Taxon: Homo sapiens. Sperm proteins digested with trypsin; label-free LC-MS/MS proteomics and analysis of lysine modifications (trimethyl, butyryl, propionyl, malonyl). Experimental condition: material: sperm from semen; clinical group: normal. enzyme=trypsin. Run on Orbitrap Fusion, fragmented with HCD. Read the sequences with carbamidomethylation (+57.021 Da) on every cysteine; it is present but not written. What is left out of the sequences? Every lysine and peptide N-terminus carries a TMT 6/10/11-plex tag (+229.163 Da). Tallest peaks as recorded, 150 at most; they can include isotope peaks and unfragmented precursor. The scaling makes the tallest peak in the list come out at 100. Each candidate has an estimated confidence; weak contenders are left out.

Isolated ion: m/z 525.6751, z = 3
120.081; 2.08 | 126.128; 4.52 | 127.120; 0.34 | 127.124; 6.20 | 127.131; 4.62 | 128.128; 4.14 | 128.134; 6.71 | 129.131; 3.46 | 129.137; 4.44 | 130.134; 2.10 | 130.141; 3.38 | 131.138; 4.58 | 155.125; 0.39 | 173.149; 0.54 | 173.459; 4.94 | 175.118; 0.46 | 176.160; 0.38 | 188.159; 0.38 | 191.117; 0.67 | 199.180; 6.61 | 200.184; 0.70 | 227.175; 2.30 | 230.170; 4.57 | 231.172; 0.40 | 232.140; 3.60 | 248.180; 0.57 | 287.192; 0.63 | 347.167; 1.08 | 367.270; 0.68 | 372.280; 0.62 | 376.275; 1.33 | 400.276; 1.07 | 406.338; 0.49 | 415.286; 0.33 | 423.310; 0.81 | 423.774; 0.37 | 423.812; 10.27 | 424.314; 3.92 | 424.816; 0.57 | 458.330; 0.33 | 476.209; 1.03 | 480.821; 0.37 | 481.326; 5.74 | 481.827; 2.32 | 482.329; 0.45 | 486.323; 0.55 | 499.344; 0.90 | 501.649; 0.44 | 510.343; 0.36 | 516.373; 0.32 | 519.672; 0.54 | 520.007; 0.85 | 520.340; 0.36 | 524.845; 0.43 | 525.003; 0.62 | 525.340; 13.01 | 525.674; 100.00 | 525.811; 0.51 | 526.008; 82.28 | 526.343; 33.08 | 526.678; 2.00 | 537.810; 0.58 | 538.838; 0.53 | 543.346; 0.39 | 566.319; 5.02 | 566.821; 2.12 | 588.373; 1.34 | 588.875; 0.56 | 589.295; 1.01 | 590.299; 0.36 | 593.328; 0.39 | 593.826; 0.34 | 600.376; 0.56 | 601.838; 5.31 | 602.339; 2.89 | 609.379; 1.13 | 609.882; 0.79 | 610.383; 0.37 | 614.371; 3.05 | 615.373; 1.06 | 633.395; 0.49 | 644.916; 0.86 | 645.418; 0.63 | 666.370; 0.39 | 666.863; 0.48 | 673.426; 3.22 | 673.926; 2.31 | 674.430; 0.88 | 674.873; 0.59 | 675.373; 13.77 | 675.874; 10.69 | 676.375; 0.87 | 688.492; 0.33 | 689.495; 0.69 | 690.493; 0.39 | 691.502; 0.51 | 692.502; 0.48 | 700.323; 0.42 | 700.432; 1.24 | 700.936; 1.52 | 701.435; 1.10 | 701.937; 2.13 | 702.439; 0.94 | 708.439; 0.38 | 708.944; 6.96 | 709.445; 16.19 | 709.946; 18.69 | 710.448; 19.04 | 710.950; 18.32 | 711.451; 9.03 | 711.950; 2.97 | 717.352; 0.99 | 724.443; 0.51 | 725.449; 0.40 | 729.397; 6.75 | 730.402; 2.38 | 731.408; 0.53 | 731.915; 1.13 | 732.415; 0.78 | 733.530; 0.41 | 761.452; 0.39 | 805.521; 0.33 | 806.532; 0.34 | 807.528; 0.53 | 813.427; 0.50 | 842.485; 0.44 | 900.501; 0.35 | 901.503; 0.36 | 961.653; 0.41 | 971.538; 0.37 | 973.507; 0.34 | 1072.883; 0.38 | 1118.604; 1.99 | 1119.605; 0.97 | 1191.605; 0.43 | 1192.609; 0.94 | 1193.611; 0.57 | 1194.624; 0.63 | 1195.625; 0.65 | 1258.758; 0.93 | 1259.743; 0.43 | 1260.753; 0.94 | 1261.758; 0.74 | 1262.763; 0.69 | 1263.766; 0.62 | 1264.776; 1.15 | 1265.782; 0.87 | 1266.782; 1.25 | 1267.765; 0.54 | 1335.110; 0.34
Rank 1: GLVDDIKK
Probability: 99%
Modified residues: only the fixed ones
Chemical formula: C63[13C]12H130N13[15N]3O19
Theoretical neutral mass: 1574.0012 Da
Precursor error: +1.5 ppm
Explained intensity: 59%
Source protein: Actin-related protein T2 (ACTRT2, Q8TDY3)
Protein positions: 211-218
Protein's organism: Homo sapiens
Precursor neutral mass: 1574.003 Da
Residues whose order the peaks leave open: none
Peak identities:
* 126.128 = tag reporter
* 127.120 = tag reporter
* 127.124 = tag reporter
* 127.131 = tag reporter
* 128.128 = tag reporter
* 128.134 = tag reporter
* 129.131 = tag reporter
* 129.137 = tag reporter
* 130.134 = tag reporter
* 130.141 = tag reporter
* 131.138 = tag reporter
* 230.170 = tag ion
* 231.172 = tag ion 13C
* 287.192 = b1
* 367.270 = y2^2
* 372.280 = a2
* 376.275 = y1
* 400.276 = b2
* 423.812 = y3^2
* 424.314 = y3^2 13C
* 424.816 = y3^2 13C2
* 481.326 = y4^2
* 481.827 = y4^2 13C
* 482.329 = y4^2 13C2
* 499.344 = b3
* 519.672 = parent-H2O^3
* 520.007 = parent-H2O^3 13C
* 520.340 = parent-H2O^3 13C2
* 525.674 = parent^3
* 526.008 = parent^3 13C
* 526.343 = parent^3 13C2
* 526.678 = parent^3 13C3
* 538.838 = y5^2
* 588.373 = y6^2
* 588.875 = y6^2 13C
* 600.376 = b7^2
* 614.371 = b4
* 615.373 = b4 13C
* 644.916 = y7^2
* 645.418 = y7^2 13C
* 729.397 = b5
* 730.402 = b5 13C
* 731.408 = b5 13C2
* 733.530 = y2
* 842.485 = b6